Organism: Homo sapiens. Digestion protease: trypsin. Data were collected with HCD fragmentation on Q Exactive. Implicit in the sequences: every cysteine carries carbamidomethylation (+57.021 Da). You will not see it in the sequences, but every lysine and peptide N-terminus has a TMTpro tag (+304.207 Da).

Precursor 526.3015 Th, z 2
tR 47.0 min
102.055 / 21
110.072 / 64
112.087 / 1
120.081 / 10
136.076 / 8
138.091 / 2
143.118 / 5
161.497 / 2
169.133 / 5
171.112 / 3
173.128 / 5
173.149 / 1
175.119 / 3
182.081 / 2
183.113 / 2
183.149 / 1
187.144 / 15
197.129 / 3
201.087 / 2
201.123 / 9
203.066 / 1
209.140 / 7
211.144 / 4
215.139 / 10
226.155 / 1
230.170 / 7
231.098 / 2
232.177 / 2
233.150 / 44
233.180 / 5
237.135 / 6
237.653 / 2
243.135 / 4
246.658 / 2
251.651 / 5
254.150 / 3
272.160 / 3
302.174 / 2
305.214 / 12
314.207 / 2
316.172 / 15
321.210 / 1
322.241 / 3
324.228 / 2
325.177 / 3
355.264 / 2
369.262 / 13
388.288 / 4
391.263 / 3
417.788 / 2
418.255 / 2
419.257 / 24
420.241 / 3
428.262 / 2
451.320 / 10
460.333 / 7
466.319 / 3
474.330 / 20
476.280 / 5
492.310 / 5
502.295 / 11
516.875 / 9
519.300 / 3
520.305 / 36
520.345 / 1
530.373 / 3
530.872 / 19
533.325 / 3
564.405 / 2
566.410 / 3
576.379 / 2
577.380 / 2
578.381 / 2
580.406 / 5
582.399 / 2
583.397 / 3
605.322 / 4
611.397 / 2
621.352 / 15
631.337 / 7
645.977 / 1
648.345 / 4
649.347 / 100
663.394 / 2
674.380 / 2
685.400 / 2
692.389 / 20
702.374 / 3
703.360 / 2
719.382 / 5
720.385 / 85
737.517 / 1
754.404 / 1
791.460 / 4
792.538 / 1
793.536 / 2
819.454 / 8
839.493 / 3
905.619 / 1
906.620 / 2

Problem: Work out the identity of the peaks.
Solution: 233.150 y(2) +TL | 419.257 b(1) +N | 520.305 b(2) +T | 649.347 b(3) +E | 720.385 b(4) +A | 819.454 b(5) +V | 215.139 y(2)-H2O | 314.207 y(3)-H2O | 502.295 b(2)-H2O | 631.337 b(3)-H2O | 702.374 b(4)-H2O | 703.360 b(4)-NH3 | 391.263 a(1) | 492.310 a(2) | 621.352 a(3) | 692.389 a(4) | 791.460 a(5) | 143.118 AV-CO internal | 171.112 AV internal | 173.128 VT-CO internal | 183.113 VT-H2O internal | 201.087 EA internal | 201.123 VT internal | 231.098 TE internal | 254.150 AVT-H2O internal | 272.160 AVT internal | 102.055 imm(E) | 305.214 cleaved tag

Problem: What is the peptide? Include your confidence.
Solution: NTEAVTL
Probability: 90%

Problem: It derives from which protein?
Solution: Cleavage and polyadenylation specificity factor subunit 3 (CPSF3, Q9UKF6), residues 450 to 456.

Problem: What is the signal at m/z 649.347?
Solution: The ion observed at m/z 649.347 is b(3). It represents the first 3 residues (NTE), charge 1+.